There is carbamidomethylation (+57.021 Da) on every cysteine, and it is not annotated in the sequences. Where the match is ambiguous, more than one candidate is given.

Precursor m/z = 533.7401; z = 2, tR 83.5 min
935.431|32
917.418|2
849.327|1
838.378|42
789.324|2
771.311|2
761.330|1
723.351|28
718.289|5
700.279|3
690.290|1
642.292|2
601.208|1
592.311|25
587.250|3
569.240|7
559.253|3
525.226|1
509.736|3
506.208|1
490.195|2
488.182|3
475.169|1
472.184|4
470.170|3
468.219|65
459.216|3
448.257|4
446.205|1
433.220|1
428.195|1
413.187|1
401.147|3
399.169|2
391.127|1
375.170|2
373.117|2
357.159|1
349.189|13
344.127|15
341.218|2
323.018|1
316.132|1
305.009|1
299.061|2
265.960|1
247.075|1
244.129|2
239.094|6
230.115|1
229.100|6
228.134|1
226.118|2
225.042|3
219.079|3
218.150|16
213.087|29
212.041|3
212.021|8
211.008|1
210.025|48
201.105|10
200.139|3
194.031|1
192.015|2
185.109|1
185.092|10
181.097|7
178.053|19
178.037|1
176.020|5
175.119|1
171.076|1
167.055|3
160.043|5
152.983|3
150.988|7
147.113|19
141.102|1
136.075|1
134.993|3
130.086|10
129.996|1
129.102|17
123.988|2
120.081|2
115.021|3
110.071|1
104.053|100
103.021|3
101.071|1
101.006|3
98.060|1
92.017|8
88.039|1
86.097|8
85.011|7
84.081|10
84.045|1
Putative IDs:
#1 MPDMGSVMAK	0.99
Intensity explained: 69% | Measured neutral mass: 1065.466 Da | Order not fixed by the main ion series: G5-S6
Peak labels: 84.081 = immonium K-NH3; 88.039 = immonium D; 104.053 = immonium M; 129.102 = y1-H2O+; 130.086 = y1-NH3+; 147.113 = y1+; 185.092 = internal PD-CO; 200.139 = y2-H2O+; 201.105 = a2+; 213.087 = internal PD; 218.150 = y2+; 219.079 = internal DM-CO; 226.118 = internal GSV-H2O; 229.100 = b2+; 244.129 = internal GSV; 247.075 = internal DM; 316.132 = a3+; 344.127 = b3+; 349.189 = y3+; 375.170 = internal MGSV; 391.127 = internal DMGS; 401.147 = internal PDMG; 448.257 = y4+; 459.216 = y9-H2O++; 468.219 = y9++; 475.169 = b4+; 488.182 = internal PDMGS; 525.226 = prec-NH3++; 587.250 = internal PDMGSV; 592.311 = y6+; 601.208 = b6-H2O+; 690.290 = a7+; 700.279 = b7-H2O+; 718.289 = b7+; 723.351 = y7+; 838.378 = y8+; 849.327 = b8+; 917.418 = y9-H2O+; 935.431 = y9+

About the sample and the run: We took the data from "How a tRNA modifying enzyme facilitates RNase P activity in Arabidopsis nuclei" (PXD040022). Sample origin: Nicotiana benthamiana. The sample: material: leaves; extract: immunoprecipitation. Enzyme: trypsin. Instrument: Q Exactive.